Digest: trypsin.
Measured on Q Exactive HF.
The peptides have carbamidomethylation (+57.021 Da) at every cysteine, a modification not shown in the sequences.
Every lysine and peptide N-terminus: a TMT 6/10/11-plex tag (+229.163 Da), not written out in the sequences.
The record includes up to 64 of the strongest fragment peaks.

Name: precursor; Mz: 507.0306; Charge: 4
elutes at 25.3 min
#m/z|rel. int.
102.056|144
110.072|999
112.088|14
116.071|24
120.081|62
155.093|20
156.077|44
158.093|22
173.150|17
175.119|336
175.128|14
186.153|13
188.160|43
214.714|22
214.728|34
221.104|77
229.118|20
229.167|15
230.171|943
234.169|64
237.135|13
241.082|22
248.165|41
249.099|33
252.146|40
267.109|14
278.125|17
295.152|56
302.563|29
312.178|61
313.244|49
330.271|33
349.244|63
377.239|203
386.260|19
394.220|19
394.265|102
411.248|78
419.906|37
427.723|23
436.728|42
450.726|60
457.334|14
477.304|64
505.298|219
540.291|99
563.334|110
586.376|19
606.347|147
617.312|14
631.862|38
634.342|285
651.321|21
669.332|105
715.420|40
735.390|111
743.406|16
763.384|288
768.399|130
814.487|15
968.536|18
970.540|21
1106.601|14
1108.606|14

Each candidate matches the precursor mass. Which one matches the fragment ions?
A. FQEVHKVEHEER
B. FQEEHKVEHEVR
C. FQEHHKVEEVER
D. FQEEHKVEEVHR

FQEEHKVEEVHR, choice D. b and y ions matched: 4 for A, 13 for B, 4 for C and 15 for D.

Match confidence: 99%
Peak identities: 102.056 [E immonium], 110.072 [H immonium], 112.088 [R-NH3 immonium], 120.081 [F immonium], 158.093 [y1-NH3], 175.119 [y1], 229.118 [int(VE)], 230.171 [tag ion], 237.135 [int(VH)], 249.099 [int(EH-H2O)], 267.109 [int(EH)], 295.152 [y2-NH3], 312.178 [y2], 349.244 [a1], 377.239 [b1], 394.220 [y3-NH3], 411.248 [y3], 419.906 [b6^3], 450.726 [b5^2], 457.334 [int(KV)], 477.304 [a2], 505.298 [b2], 540.291 [y4], 563.334 [y7^2], 586.376 [int(KVE)], 606.347 [a3], 617.312 [b3-NH3], 631.862 [y8^2], 634.342 [b3], 651.321 [y5-H2O], 669.332 [y5], 715.420 [int(KVEE)], 735.390 [a4], 743.406 [b8^2], 763.384 [b4], 768.399 [y6]